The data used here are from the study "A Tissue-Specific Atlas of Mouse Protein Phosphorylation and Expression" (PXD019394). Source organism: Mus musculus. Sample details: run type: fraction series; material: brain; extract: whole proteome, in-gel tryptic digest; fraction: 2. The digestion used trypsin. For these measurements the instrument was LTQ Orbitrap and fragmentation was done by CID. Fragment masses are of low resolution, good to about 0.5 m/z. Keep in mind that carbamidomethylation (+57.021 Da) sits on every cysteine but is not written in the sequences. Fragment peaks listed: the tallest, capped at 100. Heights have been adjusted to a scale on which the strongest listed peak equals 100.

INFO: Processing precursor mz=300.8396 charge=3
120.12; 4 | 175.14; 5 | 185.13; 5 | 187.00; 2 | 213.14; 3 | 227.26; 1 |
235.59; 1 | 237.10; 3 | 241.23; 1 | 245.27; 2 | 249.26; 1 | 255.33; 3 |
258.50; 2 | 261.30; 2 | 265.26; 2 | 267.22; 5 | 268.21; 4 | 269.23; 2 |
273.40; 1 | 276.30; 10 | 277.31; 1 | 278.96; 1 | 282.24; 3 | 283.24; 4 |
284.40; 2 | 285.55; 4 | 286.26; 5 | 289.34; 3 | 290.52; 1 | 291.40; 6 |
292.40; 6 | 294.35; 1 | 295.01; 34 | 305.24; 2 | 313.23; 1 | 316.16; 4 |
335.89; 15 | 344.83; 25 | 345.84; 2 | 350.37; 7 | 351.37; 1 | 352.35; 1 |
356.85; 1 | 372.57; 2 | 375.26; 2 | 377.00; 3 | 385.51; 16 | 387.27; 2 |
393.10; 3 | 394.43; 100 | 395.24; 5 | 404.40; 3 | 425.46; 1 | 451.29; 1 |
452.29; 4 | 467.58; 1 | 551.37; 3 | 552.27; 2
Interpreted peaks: y1 at 175.14; y3 at 404.40; y4 at 551.37; y4^2 at 276.30; y5^2 at 344.83; y6^2 at 394.43; b2 at 213.14; b3 at 350.37; y5-18^2 at 335.89; y6-18^2 at 385.51; parent-18^3 at 295.01; Imm-F at 120.12; b3 isotope at 351.37
Best match: LVHFTQR [very likely, 95%]
Modifications: none | Cleavages seen: 5 of 6 | Protein's organism: Mus musculus | Precursor neutral mass: 899.497 Da | Residues the ladder does not order: T5-Q6